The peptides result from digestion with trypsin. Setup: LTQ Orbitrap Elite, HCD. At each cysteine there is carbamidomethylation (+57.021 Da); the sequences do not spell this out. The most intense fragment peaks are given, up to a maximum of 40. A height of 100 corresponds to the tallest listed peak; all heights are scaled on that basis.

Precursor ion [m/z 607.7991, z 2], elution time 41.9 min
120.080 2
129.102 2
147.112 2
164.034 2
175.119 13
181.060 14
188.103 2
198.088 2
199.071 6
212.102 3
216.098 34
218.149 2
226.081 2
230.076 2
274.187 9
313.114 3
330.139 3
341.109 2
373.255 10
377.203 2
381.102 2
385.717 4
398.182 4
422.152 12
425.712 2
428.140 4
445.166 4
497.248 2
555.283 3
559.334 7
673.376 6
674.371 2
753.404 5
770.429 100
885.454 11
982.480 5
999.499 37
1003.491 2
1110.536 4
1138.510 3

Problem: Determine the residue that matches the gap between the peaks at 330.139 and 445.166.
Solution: The interval measures 115.027 and matches aspartate (D), residue mass 115.027.

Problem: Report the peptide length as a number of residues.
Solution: Residue count: 10.

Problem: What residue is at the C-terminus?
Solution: R (arginine).

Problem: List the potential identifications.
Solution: SQNDPNWVVR
Conf.: 0.99
Also possible: none

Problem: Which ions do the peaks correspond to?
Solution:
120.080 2 none
129.102 2 none
147.112 2 none
164.034 2 none
175.119 13 y1
181.060 14 none
188.103 2 a2
198.088 2 b2-H2O
199.071 6 b2-NH3
212.102 3 PN internal
216.098 34 b2
218.149 2 none
226.081 2 none
230.076 2 ND internal
274.187 9 y2
313.114 3 b3-NH3
330.139 3 b3
341.109 2 none
373.255 10 y3
377.203 2 y6-NH3^2+
381.102 2 none
385.717 4 y6^2+
398.182 4 PNW internal
422.152 12 none
425.712 2 none
428.140 4 b4-NH3
445.166 4 b4
497.248 2 PNWV internal
555.283 3 none
559.334 7 y4
673.376 6 y5
674.371 2 none
753.404 5 y6-NH3
770.429 100 y6
885.454 11 y7
982.480 5 y8-NH3
999.499 37 y8
1003.491 2 none
1110.536 4 y9-NH3
1138.510 3 none

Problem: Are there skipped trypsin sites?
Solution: No.

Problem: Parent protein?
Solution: Thrombospondin-1 (THBS1, P07996), residues 971 to 980.